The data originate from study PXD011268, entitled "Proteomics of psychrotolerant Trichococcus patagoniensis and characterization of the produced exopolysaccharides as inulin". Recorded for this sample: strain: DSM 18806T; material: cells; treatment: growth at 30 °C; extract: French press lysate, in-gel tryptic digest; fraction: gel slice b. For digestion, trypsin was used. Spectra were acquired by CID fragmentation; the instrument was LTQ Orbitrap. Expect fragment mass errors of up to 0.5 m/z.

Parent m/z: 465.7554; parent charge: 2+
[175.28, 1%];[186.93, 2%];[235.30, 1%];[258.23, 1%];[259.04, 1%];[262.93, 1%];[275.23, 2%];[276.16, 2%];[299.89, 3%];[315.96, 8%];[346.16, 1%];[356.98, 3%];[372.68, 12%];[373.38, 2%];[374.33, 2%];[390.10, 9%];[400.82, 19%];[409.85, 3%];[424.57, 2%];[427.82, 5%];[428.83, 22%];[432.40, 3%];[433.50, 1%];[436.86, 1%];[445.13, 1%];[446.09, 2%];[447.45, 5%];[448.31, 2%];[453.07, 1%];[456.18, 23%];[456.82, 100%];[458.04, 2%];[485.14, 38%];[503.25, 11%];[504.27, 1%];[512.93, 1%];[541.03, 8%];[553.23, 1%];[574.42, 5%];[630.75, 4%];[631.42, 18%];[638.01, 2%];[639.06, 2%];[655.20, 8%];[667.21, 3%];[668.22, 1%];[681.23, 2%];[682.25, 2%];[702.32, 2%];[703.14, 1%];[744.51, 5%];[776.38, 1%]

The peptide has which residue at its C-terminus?
R, that is, arginine.

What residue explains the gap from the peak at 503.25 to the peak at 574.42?
For a gap of 71.17, the match is alanine (A), with residue mass 71.04.

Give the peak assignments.
y3 at 390.10, y4 at 503.25, y5 at 574.42, y6 at 631.42, y6^2 at 315.96, y7 at 744.51, y7^2 at 372.68, b2 at 186.93, b3 at 299.89, b4 at 356.98, b6 at 541.03, b7 at 655.20, y4-18 at 485.14, prec-18^2 at 456.82, y4 M+1 at 504.27

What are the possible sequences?
GEIGAINTR [almost certain]

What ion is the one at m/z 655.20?
The signal at m/z 655.20 corresponds to b7, namely the first 7 residues (GEIGAIN), charge 1+.

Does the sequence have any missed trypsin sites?
Missed sites: 0.

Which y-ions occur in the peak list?
y3, y4, y5, y6 and y7.

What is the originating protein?
Glycosyl transferase family 1 (C8U37_10243, A0A2T5IQ76), residues 209 to 217.